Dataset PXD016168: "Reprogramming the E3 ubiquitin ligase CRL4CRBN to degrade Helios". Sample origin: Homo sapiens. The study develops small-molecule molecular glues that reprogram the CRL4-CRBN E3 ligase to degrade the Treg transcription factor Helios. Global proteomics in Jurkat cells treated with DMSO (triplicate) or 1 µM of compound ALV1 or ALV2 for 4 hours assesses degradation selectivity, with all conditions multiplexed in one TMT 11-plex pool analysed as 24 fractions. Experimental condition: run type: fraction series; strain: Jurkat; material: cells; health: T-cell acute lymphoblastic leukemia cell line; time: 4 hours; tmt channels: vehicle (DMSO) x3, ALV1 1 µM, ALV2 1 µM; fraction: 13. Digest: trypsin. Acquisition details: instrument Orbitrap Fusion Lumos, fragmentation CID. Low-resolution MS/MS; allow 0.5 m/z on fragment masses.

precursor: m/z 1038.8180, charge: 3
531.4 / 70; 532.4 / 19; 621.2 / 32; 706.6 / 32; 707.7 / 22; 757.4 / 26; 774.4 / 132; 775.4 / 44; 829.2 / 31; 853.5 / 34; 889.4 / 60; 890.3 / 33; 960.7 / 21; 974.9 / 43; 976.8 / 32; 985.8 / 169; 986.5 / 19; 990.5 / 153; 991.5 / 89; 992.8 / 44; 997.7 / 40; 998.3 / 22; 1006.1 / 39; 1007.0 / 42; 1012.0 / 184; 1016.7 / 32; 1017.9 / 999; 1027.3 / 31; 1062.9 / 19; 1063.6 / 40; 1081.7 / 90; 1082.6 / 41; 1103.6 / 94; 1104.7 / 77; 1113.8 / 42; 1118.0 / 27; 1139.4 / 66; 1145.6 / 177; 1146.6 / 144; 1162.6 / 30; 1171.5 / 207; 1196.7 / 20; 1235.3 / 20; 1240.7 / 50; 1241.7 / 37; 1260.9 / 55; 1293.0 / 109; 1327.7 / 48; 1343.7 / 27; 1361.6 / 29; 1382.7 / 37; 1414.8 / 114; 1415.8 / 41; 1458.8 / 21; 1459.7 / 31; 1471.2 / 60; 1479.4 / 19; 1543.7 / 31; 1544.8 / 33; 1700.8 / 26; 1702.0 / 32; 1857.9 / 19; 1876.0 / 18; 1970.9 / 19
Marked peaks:
531.4: y4
532.4: y4 isotope
706.6: b4
757.4: y6-NH3
774.4: y6
775.4: y6 isotope
829.2: y14 2+
853.5: b5
889.4: y7
890.3: y7 isotope
985.8: y17 2+
990.5: y8
991.5: y8 isotope
997.7: b15-H2O 2+
1016.7: b6
1103.6: y9
1113.8: b17 2+
1145.6: b7
1146.6: b7 isotope
1171.5: b18 2+
1235.3: b19 2+
1240.7: y10
1241.7: y10 isotope
1293.0: b20 2+
1327.7: y11
1414.8: y12
1415.8: y12 isotope
1458.8: b10
1543.7: y13
1544.8: y13 isotope
1700.8: b12
1702.0: b12 isotope
Suggested sequence: (tmt)-SIFEM(ox)YEPSELESSHLTDQDNEIR - 99%
Modified residues: a TMT 6/10/11-plex tag on the N-terminus and oxidation on M5
Formula: C130[13C]4H205N32[15N]O50S
Share of listed intensity explained: 49%
Bonds covered: 15 of 23
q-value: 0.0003
Source protein: Transcription elongation factor SPT6 (SUPT6H, Q7KZ85)
Protein positions: 267-290
Protein's organism: Homo sapiens
Neutral mass: 3113.432 Da